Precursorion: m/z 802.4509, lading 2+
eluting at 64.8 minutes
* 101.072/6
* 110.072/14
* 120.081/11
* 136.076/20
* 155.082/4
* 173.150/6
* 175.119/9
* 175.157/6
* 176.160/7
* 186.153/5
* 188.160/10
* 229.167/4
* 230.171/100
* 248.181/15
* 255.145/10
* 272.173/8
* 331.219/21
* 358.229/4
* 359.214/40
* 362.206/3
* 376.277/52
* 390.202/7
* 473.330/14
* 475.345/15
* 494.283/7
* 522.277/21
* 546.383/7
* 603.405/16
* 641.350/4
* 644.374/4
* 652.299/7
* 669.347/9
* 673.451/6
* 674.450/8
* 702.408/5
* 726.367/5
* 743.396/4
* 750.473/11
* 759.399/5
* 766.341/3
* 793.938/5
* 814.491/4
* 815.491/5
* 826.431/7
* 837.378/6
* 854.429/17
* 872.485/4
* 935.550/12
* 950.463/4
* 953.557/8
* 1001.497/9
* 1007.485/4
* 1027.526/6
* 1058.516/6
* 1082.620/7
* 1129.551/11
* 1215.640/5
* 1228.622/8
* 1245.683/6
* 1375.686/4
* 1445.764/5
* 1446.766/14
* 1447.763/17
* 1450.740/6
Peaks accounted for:
- y1, 376.277
- y2, 475.345
- y3, 546.383
- y4, 603.405
- y5, 750.473
- y7, 935.550
- y8, 1082.620
- y9, 1245.683
- b1, 359.214
- b2, 522.277
- b3, 669.347
- b4, 726.367
- b5, 854.429
- b6, 1001.497
- b7, 1058.516
- b8, 1129.551
- b9, 1228.622
- a1, 331.219
- a2, 494.283
- a3, 641.350
- a5, 826.431
- parent-NH3²⁺, 793.938
- immonium Q, 101.072
- immonium F, 120.081
- immonium Y, 136.076
- whole tag, 230.171
Peptide: (tmt)-EYFGQFGAVK(tmt)
Certainty: 99%
Other contenders: nothing close
Molecular formula: C71[13C]8H116N14[15N]2O19; Theoretical neutral mass: 1602.8812 Da; Share of listed intensity explained: 62%; Backbone bonds with an ion: 9 of 9; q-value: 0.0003; Source protein: SRA stem-loop interacting RNA binding protein (SLIRP, A0A669DH81); Protein positions: 26-35; Order not fixed by the main ion series: none
Likely also present: (tmt)-C(cam)FDNALGINVPR (2+, m/z 802.93): y1 175.119, y2 272.173, b3 652.299, b4 766.341, b5 837.378, b6 950.463, y9 953.557, b7 1007.485

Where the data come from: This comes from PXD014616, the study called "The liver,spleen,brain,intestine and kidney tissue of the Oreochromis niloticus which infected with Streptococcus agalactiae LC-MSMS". Source species: Oreochromis niloticus niloticus. The proteins underwent trypsin digestion. Acquisition details: instrument Q Exactive, fragmentation HCD.